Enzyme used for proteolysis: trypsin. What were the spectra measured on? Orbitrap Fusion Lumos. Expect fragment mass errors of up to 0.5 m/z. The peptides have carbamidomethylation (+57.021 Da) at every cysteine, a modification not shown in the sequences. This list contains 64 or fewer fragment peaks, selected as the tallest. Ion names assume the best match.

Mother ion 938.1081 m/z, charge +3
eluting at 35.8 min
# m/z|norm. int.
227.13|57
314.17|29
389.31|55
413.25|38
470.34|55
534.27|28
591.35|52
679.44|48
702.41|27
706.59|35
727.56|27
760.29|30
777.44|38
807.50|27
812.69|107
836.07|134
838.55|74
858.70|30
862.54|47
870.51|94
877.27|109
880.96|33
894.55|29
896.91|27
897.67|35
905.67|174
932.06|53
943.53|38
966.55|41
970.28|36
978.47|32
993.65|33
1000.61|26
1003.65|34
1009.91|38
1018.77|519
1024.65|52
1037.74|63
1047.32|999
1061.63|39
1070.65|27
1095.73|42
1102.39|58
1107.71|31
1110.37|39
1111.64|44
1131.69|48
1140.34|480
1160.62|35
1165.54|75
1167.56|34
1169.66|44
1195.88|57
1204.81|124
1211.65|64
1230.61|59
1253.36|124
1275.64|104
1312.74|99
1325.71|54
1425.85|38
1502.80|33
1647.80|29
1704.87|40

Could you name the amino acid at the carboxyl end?
It is arginine (R).

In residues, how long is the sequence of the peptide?
Its length is 25 residues.

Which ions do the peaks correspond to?
389.31 -> y3; 591.35 -> y5; 862.54 -> y7; 727.56 -> y12^2+; 812.69 -> y14^2+; 877.27 -> y15^2+; 905.67 -> y16^2+; 970.28 -> y17^2+; 1018.77 -> y18^2+; 1047.32 -> y19^2+; 1140.34 -> y20^2+; 1204.81 -> y21^2+; 1253.36 -> y22^2+; 836.07 -> y22^3+; 534.27 -> b5; 777.44 -> b7; 1111.64 -> b20^2+; 1160.62 -> y10-NH3

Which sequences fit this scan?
{"YGSPEWGPEGEGLYLVTDRDSDTLR": 0.99}